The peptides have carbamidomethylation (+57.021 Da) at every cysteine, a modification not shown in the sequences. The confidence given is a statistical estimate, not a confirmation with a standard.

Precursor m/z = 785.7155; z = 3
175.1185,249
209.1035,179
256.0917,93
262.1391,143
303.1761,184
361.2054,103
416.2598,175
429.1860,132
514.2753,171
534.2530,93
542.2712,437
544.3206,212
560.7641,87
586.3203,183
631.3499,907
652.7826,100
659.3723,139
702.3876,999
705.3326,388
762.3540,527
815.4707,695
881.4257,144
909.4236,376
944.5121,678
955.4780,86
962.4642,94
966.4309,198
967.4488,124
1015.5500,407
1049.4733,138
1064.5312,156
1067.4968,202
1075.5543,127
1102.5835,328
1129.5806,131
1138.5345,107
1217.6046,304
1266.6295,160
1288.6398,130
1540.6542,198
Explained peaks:
m/z 175.1185: y_1+
m/z 209.1035: b_2+
m/z 303.1761: y_2+
m/z 416.2598: y_3+
m/z 429.1860: b_4+
m/z 514.2753: a_5+
m/z 534.2530: b_10++
m/z 542.2712: b_5+
m/z 544.3206: y_4+
m/z 560.7641: b_11-H2O++
m/z 631.3499: y_5+
m/z 702.3876: y_6+
m/z 705.3326: b_6+
m/z 762.3540: b_7+
m/z 815.4707: y_7+
m/z 881.4257: a_8+
m/z 909.4236: b_8+
m/z 944.5121: y_8+
m/z 1015.5500: y_9+
m/z 1049.4733: b_10-H2O+
m/z 1067.4968: b_10+
m/z 1102.5835: y_10+
m/z 1138.5345: b_11+
m/z 1217.6046: y_11+
m/z 1288.6398: y_12+
m/z 1540.6542: b_15+
Best match: HAYGIYGFGTADSAELASQLQR
Conf.: 99%
Could also be: n/a
PTMs: none | Monoisotopic mass: 2354.1291 Da | Precursor error: -1.9 ppm | Bond coverage: 18 of 21 | Precursor neutral mass: 2354.125 Da

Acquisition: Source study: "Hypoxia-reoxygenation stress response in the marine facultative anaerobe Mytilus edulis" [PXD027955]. In terms of species, the sample is from Mytilus edulis. Recorded for this sample: material: digestive gland mitochondria; extract: phosphoprotein enrichment; treatment: normoxic control. The digest was prepared with trypsin. Data were collected on Q Exactive.